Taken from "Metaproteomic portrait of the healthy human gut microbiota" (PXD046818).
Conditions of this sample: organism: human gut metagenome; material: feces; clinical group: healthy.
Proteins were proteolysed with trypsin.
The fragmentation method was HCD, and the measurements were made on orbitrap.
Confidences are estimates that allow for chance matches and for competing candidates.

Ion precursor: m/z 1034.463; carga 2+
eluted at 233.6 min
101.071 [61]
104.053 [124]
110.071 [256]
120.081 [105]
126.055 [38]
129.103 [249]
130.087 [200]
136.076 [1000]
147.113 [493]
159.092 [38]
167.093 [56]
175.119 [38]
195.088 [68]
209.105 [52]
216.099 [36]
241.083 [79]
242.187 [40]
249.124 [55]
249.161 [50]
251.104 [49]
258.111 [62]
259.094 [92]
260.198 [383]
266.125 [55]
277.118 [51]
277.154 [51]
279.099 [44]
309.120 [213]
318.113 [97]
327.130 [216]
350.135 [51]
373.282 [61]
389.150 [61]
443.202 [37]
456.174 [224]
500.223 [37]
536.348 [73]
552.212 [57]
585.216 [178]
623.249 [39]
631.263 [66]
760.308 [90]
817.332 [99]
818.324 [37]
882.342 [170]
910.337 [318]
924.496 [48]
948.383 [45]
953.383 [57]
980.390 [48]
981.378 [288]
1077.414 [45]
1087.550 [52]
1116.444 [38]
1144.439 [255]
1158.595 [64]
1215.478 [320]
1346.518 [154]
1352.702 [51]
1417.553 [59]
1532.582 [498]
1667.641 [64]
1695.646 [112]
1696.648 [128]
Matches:
  [Gln->pyro-Glu]-QSQEEMGHAYAMADYIIK	0.99
Theoretical neutral mass: 2066.9078 Da
Explained intensity: 89%
Neutral mass: 2066.911 Da
Fragment assignments: 147.11 -> y1+, 260.20 -> y2+, 373.28 -> y3+, 536.35 -> y4+, 924.50 -> y8+, 1087.55 -> y9+, 1158.60 -> y10+, 327.13 -> b3+, 456.17 -> b4+, 585.22 -> b5+, 910.34 -> b8+, 981.38 -> b9+, 1144.44 -> b10+, 1215.48 -> b11+, 1346.52 -> b12+, 1417.55 -> b13+, 1532.58 -> b14+, 1695.65 -> b15+, 129.10 -> y1-H2O+, 130.09 -> y1-NH3+, 242.19 -> y2-H2O+, 309.12 -> b3-H2O+, 882.34 -> a8+, 953.38 -> a9+, 1116.44 -> a10+, 1667.64 -> a15+, 167.09 -> internal GH-CO, 195.09 -> internal GH, 209.11 -> internal HA, 216.10 -> internal SQ, 241.08 -> internal EE-H2O, 249.16 -> internal YI-CO, 251.10 -> internal DY-CO, 258.11 -> internal QE, 259.09 -> internal EE, 266.13 -> internal GHA, 277.15 -> internal YI, 279.10 -> internal DY, 318.11 -> internal EMG, 350.14 -> internal ADY, 389.15 -> internal AMAD, 443.20 -> internal HAYA, 101.07 -> imm. Q, 104.05 -> imm. M, 110.07 -> imm. H, 136.08 -> imm. Y, 1696.65 -> b15+ isotope